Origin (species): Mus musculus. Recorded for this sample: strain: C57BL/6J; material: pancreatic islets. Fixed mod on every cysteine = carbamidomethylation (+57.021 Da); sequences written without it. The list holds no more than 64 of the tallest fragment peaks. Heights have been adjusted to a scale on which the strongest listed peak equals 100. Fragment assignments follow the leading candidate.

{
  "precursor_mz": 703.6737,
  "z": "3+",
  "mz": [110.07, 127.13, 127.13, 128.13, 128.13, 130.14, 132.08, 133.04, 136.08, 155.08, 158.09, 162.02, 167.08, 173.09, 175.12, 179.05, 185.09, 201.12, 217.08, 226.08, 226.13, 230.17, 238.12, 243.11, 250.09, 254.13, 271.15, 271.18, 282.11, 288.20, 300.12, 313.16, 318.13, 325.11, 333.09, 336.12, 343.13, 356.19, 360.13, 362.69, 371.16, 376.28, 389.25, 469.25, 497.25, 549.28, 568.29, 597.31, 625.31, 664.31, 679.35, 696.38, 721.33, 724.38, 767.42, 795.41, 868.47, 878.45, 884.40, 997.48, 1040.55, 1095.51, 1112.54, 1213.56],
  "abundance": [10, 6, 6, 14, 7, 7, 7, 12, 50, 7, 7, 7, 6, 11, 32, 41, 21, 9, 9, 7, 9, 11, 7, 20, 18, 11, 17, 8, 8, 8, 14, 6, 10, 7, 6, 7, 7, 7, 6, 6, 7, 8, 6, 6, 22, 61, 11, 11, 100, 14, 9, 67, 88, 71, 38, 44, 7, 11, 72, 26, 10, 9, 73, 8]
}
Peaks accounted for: 175.12 y1 +R, 288.20 y2 +L, 389.25 y3 +T, 549.28 y4 +C, 664.31 y5 +N(deam), 721.33 y6 +G, 884.40 y7 +Y, 1213.56 y10 +TDL, 271.15 b2 +RN, 497.25 b4 +PE, 568.29 b5 +A, 625.31 b6 +G, 313.16 b6(2+), 724.38 b7 +V, 362.69 b7(2+), 795.41 b8 +A, 1112.54 b11 +TTD, 158.09 y1-NH3, 271.18 y2-NH3, 254.13 b2-NH3, 878.45 b9-H2O, 1095.51 b11-NH3, 469.25 a4, 597.31 a6, 696.38 a7, 767.42 a8, 155.08 int(AT-H2O), 173.09 int(AT), 217.08 int(TD), 300.12 int(TTD-H2O), 318.13 int(TTD), 333.09 int(GN(deam)C), 336.12 int(YGN(deam)), 133.04 C(cam) immonium
Possible sequences:
- RNPEAGVATTDLYGN(deam)CTLR	high
Modified residues: deamidation on N15
Molecular formula: C87H141N27O32S
Calculated monoisotopic mass: 2107.9957 Da
Error: +1.7 ppm
Species: Mus musculus
Order not fixed by the main ion series: R1-N2, P3-E4, T10-D11